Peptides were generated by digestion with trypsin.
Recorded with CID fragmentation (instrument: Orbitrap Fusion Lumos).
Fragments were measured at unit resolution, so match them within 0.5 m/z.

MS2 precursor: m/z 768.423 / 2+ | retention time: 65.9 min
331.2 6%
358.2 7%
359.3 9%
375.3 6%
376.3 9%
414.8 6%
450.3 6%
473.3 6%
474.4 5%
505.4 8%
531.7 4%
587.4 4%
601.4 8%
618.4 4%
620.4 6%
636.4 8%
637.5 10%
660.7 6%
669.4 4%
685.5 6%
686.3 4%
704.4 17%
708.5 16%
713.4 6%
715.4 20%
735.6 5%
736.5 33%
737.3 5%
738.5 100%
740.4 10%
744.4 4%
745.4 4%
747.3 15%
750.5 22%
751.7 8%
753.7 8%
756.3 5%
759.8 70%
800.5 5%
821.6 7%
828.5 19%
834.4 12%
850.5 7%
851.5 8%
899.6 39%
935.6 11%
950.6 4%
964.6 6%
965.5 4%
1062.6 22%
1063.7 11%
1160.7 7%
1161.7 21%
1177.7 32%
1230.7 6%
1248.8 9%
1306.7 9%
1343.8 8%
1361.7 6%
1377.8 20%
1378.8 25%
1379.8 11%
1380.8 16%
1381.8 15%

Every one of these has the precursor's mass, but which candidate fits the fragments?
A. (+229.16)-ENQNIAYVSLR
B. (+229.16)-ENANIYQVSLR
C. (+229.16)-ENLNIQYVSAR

Candidate A.

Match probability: 99%
Fragment matches:
331.2  a1
358.2  y3-17
359.3  b1
375.3  y3
473.3  b2
474.4  y4
601.4  b3
620.4  y5-17
637.5  y5
708.5  y6
715.4  b4
759.8  prec-18^2+
800.5  a5
821.6  y7
828.5  b5
899.6  b6
935.6  y8
1062.6  b7
1063.7  y9
1160.7  y10-17
1161.7  b8
1177.7  y10
1230.7  b9-18
1248.8  b9
1343.8  b10-18
1361.7  b10